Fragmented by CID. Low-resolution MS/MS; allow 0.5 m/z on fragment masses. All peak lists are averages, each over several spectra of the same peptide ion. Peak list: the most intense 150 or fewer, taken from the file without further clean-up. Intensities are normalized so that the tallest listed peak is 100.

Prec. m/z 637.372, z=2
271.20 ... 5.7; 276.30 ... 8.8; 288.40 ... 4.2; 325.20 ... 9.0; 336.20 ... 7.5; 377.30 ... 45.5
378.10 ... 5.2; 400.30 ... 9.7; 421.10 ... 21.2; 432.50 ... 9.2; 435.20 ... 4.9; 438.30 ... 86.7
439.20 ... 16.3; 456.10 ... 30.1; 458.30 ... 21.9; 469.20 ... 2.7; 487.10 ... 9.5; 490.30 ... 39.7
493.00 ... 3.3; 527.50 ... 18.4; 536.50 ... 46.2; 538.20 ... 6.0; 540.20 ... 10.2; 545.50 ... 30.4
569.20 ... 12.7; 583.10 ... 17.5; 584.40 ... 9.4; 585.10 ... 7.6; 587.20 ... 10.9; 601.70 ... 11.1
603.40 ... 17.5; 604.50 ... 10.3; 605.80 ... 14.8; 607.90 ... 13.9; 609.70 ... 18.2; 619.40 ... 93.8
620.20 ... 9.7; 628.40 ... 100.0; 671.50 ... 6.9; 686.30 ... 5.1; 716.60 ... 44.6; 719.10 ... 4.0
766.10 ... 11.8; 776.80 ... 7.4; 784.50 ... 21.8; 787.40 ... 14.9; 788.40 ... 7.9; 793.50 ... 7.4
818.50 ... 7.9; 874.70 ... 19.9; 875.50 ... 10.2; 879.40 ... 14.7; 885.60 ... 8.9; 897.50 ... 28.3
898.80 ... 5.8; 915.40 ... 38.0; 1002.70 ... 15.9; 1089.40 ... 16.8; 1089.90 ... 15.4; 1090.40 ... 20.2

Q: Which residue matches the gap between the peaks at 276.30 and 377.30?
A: The difference is 101.00, which corresponds to threonine (T), residue mass 101.05.

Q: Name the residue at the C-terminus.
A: Lysine (K)

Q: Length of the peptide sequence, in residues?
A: Number of residues: 12.

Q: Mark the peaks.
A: 276.30 = y2 +EK, 377.30 = y3 +T, 490.30 = y4 +I, 603.40 = y5 +L, 716.60 = y6 +I, 787.40 = y7 +A, 874.70 = y8 +S, 1002.70 = y9 +Q, 1089.90 = y10 +S, 545.50 = y10 2+, 400.30 = b4, 487.10 = b5 +S, 671.50 = b7 +AI, 784.50 = b8 +L, 897.50 = b9 +I, 493.00 = y9-H2O 2+, 469.20 = b5-H2O, 540.20 = b6-H2O, 628.40 = parent-H2O 2+, 378.10 = y3 isotope, 788.40 = y7 isotope

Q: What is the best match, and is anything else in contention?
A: ALSQSAILITEK
Posterior probability: 0.99

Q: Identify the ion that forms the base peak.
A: The peak at m/z 628.40 comes from parent-H2O 2+, that is, the whole peptide after loss of water.